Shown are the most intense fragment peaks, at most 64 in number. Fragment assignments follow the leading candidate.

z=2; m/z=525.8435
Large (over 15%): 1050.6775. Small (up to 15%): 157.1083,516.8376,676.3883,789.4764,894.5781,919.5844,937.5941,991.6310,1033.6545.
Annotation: 894.5781 = y8+; 919.5844 = b8+; 676.3883 = b6-NH3+; 789.4764 = b7-NH3+; 516.8376 = precursor-H2O++; 1050.6775 = precursor+
Top candidate: RPSVRPLLL
Probability correct: 0.90
Alternatives: none
Mods: none | Molecular formula: C48H87N15O11 | Theoretical neutral mass: 1049.6709 Da | Precursor error: +1.4 ppm | Intensity explained: 84% | Backbone bonds with an ion: 2 of 8 | Protein: Phospholipid-transporting ATPase IG (ATP11C, Q8NB49) | Species: Homo sapiens | Neutral mass: 1049.672 Da

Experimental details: The material is from Homo sapiens. Experimental condition: strain: C1R.B*07:02; material: B-lymphoblastoid cells; genotype: transfected with HLA-B*07:02; treatment: uninfected; extract: HLA class I peptides immunopurified with W6/32 antibody; fraction: pool 4. Keep in mind that nobody digested this sample with a protease before measuring it. Instrument | Q Exactive.